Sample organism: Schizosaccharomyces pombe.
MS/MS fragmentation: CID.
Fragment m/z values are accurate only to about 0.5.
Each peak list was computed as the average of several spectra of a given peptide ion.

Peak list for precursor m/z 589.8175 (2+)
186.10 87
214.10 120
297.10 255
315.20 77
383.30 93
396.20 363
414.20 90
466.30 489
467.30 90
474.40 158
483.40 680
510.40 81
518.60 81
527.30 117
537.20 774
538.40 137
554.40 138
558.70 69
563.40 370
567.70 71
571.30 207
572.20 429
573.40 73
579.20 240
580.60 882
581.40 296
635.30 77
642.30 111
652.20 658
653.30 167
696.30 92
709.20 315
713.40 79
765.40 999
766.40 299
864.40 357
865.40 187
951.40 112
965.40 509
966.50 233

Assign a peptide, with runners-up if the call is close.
{"NVTVIDAPGHR": "99%"}

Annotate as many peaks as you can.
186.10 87 a2
214.10 120 b2
297.10 255 b3-H2O
315.20 77 b3
383.30 93 y7²⁺
396.20 363 b4-H2O
414.20 90 b4
466.30 489 y4
467.30 90 y4 iso1
474.40 158 y9-H2O²⁺
483.40 680 y9²⁺
510.40 81 unknown
518.60 81 unknown
527.30 117 b5
537.20 774 y5
538.40 137 unknown
554.40 138 unknown
558.70 69 unknown
563.40 370 unknown
567.70 71 unknown
571.30 207 unknown
572.20 429 unknown
573.40 73 unknown
579.20 240 unknown
580.60 882 prec-H2O²⁺
581.40 296 unknown
635.30 77 y6-NH3
642.30 111 b6
652.20 658 y6
653.30 167 y6 iso1
696.30 92 b7-NH3
709.20 315 unknown
713.40 79 b7
765.40 999 y7
766.40 299 y7 iso1
864.40 357 y8
865.40 187 y8 iso1
951.40 112 unknown
965.40 509 y9
966.50 233 y9 iso1

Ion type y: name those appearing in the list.
y4, y5, y6, y7, y8 and y9.

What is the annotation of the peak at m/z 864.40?
m/z 864.40 is assigned as y8, that is, the last 8 residues (VIDAPGHR), charge 1+.